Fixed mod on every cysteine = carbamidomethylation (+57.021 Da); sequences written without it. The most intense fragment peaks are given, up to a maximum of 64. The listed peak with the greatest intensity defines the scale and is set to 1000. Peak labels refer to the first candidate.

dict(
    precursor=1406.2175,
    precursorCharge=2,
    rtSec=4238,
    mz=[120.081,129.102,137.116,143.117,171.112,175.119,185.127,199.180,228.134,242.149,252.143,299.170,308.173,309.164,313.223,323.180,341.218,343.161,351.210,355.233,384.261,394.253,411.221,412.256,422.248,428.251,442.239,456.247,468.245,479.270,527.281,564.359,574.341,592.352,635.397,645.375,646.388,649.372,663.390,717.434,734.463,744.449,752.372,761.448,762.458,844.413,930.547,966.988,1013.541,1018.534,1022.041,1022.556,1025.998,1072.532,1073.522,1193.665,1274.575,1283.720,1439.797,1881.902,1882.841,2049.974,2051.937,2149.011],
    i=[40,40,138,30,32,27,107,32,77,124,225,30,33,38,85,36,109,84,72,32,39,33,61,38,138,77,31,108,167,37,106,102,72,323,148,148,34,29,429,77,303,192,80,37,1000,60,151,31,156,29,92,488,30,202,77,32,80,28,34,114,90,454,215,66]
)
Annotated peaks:
185.13 y1+ +R[Label:13C(6)15N(4)]
411.22 y3+ +PE
468.25 y4+ +G
844.41 y7+ +NYV
1072.53 y9+ +VE
1274.58 y11+ +SD
2049.97 y18+
252.14 b2+ +K[Label:13C(6)15N(2)]D
309.16 b3+ +G
422.25 b4+ +L
479.27 b5+ +G
592.35 b6+ +L
663.39 b7+ +A
762.46 b8+ +V
930.55 b10+ +PA
574.34 b6-H2O+
645.38 b7-H2O+
744.45 b8-H2O+
394.25 a4+
564.36 a6+
635.40 a7+
734.46 a8+
143.12 int. GL-CO
171.11 int. GL
228.13 int. GLG
242.15 int. GLA
341.22 int. GLGL
343.16 int. VEN
355.23 int. LGLA
120.08 immonium F
Likeliest peptide: K[Label:13C(6)15N(2)]DGLGLAVPAPTFYVSDVENYVGPER[Label:13C(6)15N(4)]
Confidence: secure, 98%
Modifications: a heavy SILAC label on K1 and a heavy SILAC label on R26
Elemental formula: C115[13C]12H193N25[15N]6O40
Precursor error: -1.5 ppm
Matched intensity: 66%
Cleavages seen: 14 of 25
Organism: Homo sapiens
Residues the ladder does not order: K1-D2, P9-A10, P11-V15, S16-D17, V18-E19, N20-V22, P24-E25

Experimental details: The sample derives from Homo sapiens. Conditions of this sample: strain: HEK293T; material: nuclear extract pull-down; extract: mononucleosome pull-down, in-gel digest; bait: H2AK119ub1 mononucleosome and unmodified H2A mononucleosome mixed. Peptides were produced with trypsin as the protease. Precursors were fragmented using HCD; instrument: Q Exactive.